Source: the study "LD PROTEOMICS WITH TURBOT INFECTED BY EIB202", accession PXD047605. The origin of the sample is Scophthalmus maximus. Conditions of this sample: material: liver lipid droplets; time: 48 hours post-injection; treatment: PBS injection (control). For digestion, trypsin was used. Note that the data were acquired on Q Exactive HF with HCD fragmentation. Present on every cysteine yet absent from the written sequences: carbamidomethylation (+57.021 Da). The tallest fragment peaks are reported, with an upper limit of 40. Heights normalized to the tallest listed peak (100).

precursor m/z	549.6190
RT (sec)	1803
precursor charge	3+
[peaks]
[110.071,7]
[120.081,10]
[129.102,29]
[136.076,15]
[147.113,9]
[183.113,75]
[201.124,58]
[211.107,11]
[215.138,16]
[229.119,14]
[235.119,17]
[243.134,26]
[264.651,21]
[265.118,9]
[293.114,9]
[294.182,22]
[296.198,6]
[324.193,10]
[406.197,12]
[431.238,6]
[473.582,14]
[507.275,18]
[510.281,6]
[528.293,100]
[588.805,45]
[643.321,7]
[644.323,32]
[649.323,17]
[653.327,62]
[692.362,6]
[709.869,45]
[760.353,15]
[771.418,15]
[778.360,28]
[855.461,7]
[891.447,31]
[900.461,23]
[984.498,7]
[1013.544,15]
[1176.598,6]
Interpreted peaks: 528.293 -> y4 | 653.327 -> y10++ | 201.124 -> a2 | 709.869 -> y11++ | 588.805 -> y9++ | 644.323 -> y10-H2O++ | 129.102 -> y1-H2O | 243.134 -> int. IE | 900.461 -> y7 | 294.182 -> y2 | 264.651 -> y4++ | 507.275 -> y8++ | 235.119 -> int. PH | 215.138 -> int. IE-CO | 771.418 -> y6 | 1013.544 -> y8 | 136.076 -> Imm-Y | 229.119 -> b2 | 473.582 -> y11+++ | 406.197 -> int. IEY | 211.107 -> b2-H2O | 324.193 -> b3-H2O | 120.081 -> Imm-F | 265.118 -> int. EY-CO | 147.113 -> y1 | 293.114 -> int. EY | 110.071 -> Imm-H | 643.321 -> y5 | 1176.598 -> y9 | 510.281 -> y4-H2O | 431.238 -> y3
Rank 1: EVIEYLEKDPHFK [99%]
Chemical formula: C77H115N17O23
Precursor mass error: -0.0 ppm
Intensity explained: 78%
Bonds covered: 11 of 12
Observed mass: 1645.835 Da
Residues the ladder does not order: E1-V2